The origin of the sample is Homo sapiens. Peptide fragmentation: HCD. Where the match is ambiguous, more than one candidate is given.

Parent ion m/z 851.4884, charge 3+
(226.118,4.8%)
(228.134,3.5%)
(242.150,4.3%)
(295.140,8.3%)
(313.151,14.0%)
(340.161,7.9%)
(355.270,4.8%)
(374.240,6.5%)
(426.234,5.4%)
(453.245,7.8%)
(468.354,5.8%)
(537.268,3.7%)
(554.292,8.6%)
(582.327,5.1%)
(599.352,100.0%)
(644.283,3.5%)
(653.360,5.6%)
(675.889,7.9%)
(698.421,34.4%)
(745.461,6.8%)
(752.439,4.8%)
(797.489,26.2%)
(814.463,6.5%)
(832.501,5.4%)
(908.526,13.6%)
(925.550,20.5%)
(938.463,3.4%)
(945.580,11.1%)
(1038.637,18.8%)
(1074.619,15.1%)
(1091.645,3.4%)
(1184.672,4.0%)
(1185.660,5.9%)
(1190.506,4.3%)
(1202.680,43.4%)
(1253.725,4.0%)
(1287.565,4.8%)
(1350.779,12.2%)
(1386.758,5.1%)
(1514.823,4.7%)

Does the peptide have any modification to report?
Negative.

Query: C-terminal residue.
That is lysine (K).

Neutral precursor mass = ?
2551.443 Da; that is (m/z − 1.00728) times 3.

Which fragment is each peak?
y(3): 374.24
y(5): 599.35
y(6): 698.42
y(7): 797.49
y(8): 925.55
y(9): 1038.64
y(11): 1253.73
y(12): 1350.78
y(12)^2: 675.89
b(3): 355.27
b(4): 468.35
b(6): 745.46
b(7): 832.50
b(8): 945.58
b(9): 1074.62
b(10): 1202.68
b(12): 1386.76
b(13): 1514.82
b(14)^2: 814.46
y(5)-NH3: 582.33
y(8)-NH3: 908.53
b(10)-H2O: 1184.67
b(10)-NH3: 1185.66
internal-QP: 226.12
internal-IN: 228.13
internal-QL: 242.15
internal-QPS-H2O: 295.14
internal-QPS: 313.15
internal-PQN: 340.16
internal-PSQL: 426.23
internal-PQNL: 453.25
internal-PSQLQ: 554.29
internal-PSQLQV: 653.36

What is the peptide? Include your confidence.
KIIINYSLEQPSQLQVVPQNLK
Estimated confidence: secure
Runners-up: none close

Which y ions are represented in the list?
y3, y5, y6, y7, y8, y9, y11 and y12.

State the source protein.
Zinc finger E-box-binding homeobox 1 (ZEB1, P37275), residues 472 to 493.

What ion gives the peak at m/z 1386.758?
mz=1386.758; ion=b(12); description=the first 12 residues (KIIINYSLEQPS), charge 1+

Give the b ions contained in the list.
b3, b4, b6, b7, b8, b9, b10, b12, b13 and b14.